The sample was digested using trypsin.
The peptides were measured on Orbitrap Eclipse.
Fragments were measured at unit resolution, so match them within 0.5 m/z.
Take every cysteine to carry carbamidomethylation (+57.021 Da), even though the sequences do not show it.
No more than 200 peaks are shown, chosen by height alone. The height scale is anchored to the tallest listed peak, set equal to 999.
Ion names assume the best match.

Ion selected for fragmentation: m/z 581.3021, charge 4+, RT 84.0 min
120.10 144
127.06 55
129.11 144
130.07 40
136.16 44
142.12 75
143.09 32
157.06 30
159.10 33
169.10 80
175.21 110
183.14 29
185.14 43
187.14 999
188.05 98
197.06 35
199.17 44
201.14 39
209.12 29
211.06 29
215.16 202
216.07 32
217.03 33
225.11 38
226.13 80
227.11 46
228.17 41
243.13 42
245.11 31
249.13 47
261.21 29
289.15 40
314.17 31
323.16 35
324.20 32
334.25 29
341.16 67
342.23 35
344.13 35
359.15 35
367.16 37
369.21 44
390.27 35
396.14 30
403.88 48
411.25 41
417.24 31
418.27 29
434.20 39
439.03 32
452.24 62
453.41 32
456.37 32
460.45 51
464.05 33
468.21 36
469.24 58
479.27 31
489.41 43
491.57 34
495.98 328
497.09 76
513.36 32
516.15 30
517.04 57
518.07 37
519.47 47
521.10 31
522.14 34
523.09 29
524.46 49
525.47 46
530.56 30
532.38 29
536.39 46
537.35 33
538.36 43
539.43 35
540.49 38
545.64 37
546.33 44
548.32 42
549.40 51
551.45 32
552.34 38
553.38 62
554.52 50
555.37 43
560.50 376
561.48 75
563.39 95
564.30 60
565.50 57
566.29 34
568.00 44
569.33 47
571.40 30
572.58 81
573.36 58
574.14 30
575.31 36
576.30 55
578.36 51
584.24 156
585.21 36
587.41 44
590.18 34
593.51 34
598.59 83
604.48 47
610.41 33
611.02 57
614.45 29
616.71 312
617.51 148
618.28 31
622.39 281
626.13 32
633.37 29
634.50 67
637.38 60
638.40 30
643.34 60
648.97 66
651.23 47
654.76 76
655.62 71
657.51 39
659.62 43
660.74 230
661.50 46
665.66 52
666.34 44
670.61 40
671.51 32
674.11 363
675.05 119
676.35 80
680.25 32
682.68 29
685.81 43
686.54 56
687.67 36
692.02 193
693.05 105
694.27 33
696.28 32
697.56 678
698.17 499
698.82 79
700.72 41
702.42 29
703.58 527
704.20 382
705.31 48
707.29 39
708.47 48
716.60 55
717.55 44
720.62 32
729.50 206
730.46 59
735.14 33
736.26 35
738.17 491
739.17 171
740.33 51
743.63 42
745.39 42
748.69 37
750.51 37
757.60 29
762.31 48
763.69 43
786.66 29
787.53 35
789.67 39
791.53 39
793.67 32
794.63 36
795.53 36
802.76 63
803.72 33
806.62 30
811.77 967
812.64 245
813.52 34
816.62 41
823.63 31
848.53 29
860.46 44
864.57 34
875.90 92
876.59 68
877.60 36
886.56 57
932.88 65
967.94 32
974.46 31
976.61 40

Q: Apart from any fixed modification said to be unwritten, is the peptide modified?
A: No reportable modification.

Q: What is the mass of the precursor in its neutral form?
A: 2321.179 Da, obtained as 4 × (m/z − 1.00728).

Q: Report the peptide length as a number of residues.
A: A total of 19 residues.

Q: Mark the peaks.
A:
  187.14 a2
  811.77 y13^2
  703.58 y17^3
  738.17 y12^2
  560.50 y9^2
  674.11 y11^2
  495.98 y8^2
  616.71 y10^2
  622.39 y15^3
  660.74 y16^3
  215.16 b2
  584.24 y14^3
  120.10 imm(F)
  175.21 y1
  875.90 y14^2
  136.16 imm(Y)

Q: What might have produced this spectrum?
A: DVEDNKFQNLEALLQAYRR
Posterior probability: 0.99
Other candidates: n/a

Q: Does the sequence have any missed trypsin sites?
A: Yes, 2; the enzyme did not cut after K6 and R18.